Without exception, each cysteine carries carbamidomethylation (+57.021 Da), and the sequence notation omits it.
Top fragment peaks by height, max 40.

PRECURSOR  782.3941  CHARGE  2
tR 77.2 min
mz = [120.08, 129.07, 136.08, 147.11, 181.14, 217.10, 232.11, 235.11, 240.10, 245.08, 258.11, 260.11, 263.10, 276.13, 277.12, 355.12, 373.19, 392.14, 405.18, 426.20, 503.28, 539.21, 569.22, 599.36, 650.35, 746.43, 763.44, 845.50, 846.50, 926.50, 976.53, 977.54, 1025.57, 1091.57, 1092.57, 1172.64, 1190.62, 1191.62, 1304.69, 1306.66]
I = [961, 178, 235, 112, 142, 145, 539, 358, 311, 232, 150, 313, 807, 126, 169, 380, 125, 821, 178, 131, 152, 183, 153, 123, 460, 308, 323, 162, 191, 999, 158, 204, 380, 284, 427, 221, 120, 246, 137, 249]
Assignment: FDEFVYIFQEVK, very strong
Mods: none
Elemental formula: C77H106N14O21
Precursor mass error: +5.1 ppm
Share of listed intensity explained: 60%
Source protein: Plastin-3 (PLS3, P13797)
Observed mass: 1562.774 Da
Peak identities: 147.11 y1 | 503.28 y4 | 650.35 y5 | 763.44 y6 | 926.50 y7 | 1025.57 y8 | 1172.64 y9 | 263.10 b2 | 392.14 b3 | 539.21 b4 | 235.11 a2 | 240.10 QE-H2O internal | 245.08 DE internal | 258.11 QE internal | 276.13 FQ internal | 277.12 EF internal | 405.18 FQE internal | 120.08 imm(F) | 136.08 imm(Y)

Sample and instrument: The sample was obtained from Homo sapiens. Sample details: strain: HCA2-hTert; material: primary fibroblasts; genotype: ATG7 knockout; treatment: heavy SILAC labeling (13C6 Arg, 13C6 Lys); time: 6 days of labeling; medium: SILAC MEM with 15% dialyzed FBS; setting: confluent quiescent culture. The fragments were produced by HCD.